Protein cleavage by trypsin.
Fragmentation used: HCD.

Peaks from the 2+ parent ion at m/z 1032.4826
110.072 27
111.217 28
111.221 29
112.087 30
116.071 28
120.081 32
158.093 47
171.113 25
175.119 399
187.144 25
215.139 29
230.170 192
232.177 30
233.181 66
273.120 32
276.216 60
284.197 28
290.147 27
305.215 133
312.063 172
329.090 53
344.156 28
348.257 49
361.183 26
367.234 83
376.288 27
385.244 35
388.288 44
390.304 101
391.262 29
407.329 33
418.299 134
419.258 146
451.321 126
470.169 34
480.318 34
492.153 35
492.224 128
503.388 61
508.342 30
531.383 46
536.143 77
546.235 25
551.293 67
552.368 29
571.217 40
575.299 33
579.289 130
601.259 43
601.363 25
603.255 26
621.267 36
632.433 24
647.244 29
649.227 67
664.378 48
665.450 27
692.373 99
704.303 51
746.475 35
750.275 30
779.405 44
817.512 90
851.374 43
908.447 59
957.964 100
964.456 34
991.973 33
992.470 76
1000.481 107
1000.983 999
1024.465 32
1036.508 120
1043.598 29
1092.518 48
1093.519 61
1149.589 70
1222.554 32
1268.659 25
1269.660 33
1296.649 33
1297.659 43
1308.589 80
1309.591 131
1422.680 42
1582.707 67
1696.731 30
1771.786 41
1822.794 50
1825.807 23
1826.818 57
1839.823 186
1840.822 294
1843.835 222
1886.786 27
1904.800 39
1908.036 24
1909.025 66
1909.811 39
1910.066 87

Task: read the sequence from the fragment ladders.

The precursor sits at m/z 1032.4826 with charge 2+, so the neutral mass is 2062.951 Da.

y ladder as read from the C-terminus, with water plus a proton (19.018) as the base:
y1 175.119: +156.101 = R
y2 290.147: +115.028 = D
y3 361.183: +71.036 = A
y4 492.224: +131.041 = M
y5 621.267: +129.043 = E
Step from the last y ion to MH+: 1442.69 = a gap of unknown composition

The b series is read from the N-terminus and starts from a proton (1.007):
b1 419.258: +418.251 = N with the terminal +304.21
b2 579.289: +160.031 = C(+57.02)
b3 692.373: +113.084 = L/I
b4 779.405: +87.032 = S
b5 908.447: +129.042 = E
b6 1036.508: +128.061 = Q
b7 1149.589: +113.081 = L/I
b8 1296.649: +147.060 = F

The complement of y 621.267 lies 147.05 from b 1296.649: M(+15.99)

[TMTpro]-NC[Carbamidomethyl]ISEQLFM[Oxidation]EMADR is the matched peptide, and its calculated mass is 2062.945 Da. The ladders do not distinguish L from I.

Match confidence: 0.99
Peak labels: 112.087 R-NH3 immonium; 120.081 F immonium; 158.093 y1-NH3; 175.119 y1; 273.120 y2-NH3; 290.147 y2; 305.215 cleaved tag; 344.156 y3-NH3; 361.183 y3; 391.262 a1; 419.258 b1; 492.224 y4; 551.293 a2; 579.289 b2; 603.255 y5-H2O; 621.267 y5; 664.378 a3; 692.373 b3; 704.303 y6-CH4SO; 779.405 b4; 851.374 y7-CH4SO; 908.447 b5; 964.456 y8-CH4SO; 1000.481 prec-CH4SO++; 1036.508 b6; 1092.518 y9-CH4SO; 1093.519 y9-CH4SO isotope; 1149.589 b7; 1268.659 a8; 1269.660 a8 isotope; 1296.649 b8; 1297.659 b8 isotope; 1308.589 y11-CH4SO